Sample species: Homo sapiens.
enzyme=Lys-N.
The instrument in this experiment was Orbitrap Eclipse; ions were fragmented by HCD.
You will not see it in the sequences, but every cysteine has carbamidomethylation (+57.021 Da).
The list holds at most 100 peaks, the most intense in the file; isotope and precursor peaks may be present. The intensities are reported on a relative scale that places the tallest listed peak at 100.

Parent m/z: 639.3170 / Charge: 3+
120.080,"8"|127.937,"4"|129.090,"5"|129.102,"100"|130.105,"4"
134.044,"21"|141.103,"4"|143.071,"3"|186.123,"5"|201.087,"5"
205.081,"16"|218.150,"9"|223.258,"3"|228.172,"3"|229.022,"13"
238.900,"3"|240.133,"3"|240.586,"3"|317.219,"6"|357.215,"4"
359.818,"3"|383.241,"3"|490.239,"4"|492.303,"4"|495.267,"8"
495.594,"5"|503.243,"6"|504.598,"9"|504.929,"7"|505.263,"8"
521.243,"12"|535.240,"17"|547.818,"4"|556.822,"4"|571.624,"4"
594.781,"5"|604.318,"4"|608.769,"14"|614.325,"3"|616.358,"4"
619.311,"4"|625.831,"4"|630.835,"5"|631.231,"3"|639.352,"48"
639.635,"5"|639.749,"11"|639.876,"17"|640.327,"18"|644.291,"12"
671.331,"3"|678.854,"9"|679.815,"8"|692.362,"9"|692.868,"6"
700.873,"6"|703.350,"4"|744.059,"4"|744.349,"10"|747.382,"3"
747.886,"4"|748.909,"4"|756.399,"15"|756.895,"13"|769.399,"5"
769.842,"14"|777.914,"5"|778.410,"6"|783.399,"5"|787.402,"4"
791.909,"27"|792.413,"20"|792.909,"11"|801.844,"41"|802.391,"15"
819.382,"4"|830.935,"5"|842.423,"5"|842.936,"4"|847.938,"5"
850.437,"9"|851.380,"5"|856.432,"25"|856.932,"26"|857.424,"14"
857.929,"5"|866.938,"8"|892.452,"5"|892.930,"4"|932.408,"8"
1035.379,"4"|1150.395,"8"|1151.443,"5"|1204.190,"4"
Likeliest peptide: KLDKENAIDRAEQAEAD (45%); else KLDKENALDRAEQAEAD (45%)
I/L variants: identical fragment masses.
Observed mass: 1914.929 Da
Peak assignments, taking the likeliest candidate: [(791.909, "b14(2+)"), (856.932, "b15(2+) isotope"), (856.432, "b15(2+)"), (134.044, "y1"), (792.413, "b14(2+) isotope"), (205.081, "y2"), (756.399, "b13(2+)"), (756.895, "b13(2+) isotope"), (792.909, "b14(2+) 2nd isotope"), (692.362, "b12(2+)"), (505.263, "b9-H2O(2+)"), (692.868, "b12(2+) isotope"), (783.399, "b14-NH3(2+)"), (594.781, "y11(2+)"), (747.886, "b13-NH3(2+)"), (357.215, "b3"), (747.382, "b13-H2O(2+)")]